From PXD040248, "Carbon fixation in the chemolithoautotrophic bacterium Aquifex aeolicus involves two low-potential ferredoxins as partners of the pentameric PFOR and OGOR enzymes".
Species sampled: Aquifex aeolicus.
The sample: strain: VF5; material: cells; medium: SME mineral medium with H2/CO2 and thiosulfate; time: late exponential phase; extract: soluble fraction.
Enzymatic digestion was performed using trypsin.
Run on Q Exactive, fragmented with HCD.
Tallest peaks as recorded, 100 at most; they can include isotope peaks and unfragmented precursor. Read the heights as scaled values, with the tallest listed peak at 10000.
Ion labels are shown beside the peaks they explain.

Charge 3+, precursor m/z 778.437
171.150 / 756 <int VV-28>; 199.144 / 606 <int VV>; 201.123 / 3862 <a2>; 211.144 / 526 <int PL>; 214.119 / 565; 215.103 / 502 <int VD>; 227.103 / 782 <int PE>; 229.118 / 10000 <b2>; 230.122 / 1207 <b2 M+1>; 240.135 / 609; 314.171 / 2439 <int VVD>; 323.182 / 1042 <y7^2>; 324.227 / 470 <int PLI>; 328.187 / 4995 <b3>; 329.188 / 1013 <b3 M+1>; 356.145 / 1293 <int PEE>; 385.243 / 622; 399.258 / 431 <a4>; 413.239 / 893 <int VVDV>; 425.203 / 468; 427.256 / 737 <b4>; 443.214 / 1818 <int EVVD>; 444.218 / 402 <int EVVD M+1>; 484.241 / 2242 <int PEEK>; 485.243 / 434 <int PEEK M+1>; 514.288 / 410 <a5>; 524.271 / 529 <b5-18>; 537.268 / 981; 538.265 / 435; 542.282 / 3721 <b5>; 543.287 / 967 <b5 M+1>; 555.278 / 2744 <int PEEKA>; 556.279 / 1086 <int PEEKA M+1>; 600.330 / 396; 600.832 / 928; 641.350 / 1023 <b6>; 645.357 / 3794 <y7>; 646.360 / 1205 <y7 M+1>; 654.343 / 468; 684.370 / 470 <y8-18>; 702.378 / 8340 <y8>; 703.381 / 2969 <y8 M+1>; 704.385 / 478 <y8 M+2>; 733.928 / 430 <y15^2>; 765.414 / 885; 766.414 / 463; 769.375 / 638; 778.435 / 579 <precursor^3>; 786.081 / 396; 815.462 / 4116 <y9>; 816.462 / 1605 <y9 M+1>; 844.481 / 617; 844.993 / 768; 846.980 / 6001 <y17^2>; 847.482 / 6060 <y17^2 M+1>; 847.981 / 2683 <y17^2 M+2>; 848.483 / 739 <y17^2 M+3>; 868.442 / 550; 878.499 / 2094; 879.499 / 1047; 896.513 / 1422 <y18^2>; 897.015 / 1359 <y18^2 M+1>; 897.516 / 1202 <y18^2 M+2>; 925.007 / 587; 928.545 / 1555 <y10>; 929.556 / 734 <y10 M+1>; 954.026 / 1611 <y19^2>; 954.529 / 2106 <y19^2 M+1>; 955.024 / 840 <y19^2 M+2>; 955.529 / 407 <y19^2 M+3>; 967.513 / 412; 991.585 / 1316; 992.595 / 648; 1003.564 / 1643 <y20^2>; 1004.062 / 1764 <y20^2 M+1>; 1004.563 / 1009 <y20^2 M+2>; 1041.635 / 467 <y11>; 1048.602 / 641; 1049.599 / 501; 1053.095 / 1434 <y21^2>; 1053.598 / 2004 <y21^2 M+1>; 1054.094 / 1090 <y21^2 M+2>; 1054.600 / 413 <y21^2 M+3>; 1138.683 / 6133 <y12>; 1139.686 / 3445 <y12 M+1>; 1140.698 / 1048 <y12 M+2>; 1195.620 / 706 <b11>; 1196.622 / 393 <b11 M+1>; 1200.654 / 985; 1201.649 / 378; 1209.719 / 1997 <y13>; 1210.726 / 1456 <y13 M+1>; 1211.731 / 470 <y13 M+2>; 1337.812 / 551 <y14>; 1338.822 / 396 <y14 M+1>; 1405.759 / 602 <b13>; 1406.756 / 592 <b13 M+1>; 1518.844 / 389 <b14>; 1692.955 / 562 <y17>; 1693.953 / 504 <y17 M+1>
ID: VEVVDVPEEKAPLIIGPGGSTVK, probability 99%
Modified residues: none; Explained intensity: 87%; Bond coverage: 14 of 22; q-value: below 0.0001; Protein match: Polyribonucleotide nucleotidyltransferase (pnp, O66593); Location: 556-578; Measured neutral mass: 2332.289 Da; Order not shown by the fragments: V1-E2, P7-E8, P17-K23